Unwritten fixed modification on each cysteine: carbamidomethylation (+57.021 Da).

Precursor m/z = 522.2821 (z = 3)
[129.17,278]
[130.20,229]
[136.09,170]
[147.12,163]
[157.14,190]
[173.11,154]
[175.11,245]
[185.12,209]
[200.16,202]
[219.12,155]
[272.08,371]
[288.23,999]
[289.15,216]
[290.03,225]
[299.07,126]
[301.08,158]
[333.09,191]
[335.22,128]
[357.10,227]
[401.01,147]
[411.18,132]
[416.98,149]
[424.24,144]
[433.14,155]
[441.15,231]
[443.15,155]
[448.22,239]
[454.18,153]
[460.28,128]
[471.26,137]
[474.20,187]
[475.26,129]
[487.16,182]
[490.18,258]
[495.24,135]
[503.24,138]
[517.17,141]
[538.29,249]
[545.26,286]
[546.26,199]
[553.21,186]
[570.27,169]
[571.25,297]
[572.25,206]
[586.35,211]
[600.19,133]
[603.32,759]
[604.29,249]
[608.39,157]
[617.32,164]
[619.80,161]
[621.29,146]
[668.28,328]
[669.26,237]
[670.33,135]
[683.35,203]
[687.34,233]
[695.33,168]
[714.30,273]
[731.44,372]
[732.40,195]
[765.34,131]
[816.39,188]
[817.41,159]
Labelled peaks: 157.14 is y1-H2O | 175.11 is y1 | 200.16 is a2 | 288.23 is y2 | 411.18 is b4-NH3 | 490.18 is y4 or y8++ | 538.29 is b10++ | 586.35 is b6 | 603.32 is y5 | 604.29 is y5 iso1 | 687.34 is b7 | 731.44 is y6 | 732.40 is y6 iso1 | 816.39 is b8-H2O
Hits:
- VKAEGTTFQLSDLR: 99%
Modified residues: none; Molecular formula: C68H113N19O23; Calculated mass: 1563.8257 Da; Mass error: -0.8 ppm; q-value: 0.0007; From protein: Pentapeptide repeat (Tery_4098, Q10XB8); Protein positions: 572-585; Precursor neutral mass: 1563.824 Da; Residues the ladder does not order: V1-T6, S11-D12

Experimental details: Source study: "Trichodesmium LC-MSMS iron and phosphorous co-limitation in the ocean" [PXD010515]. The biological source of the sample is Trichodesmium erythraeum IMS101. The sample: strain: IMS101. The protein sample was treated with trypsin for digestion. Mass spectrometer: Orbitrap Fusion. The fragment scans are low resolution (about ±0.5 m/z).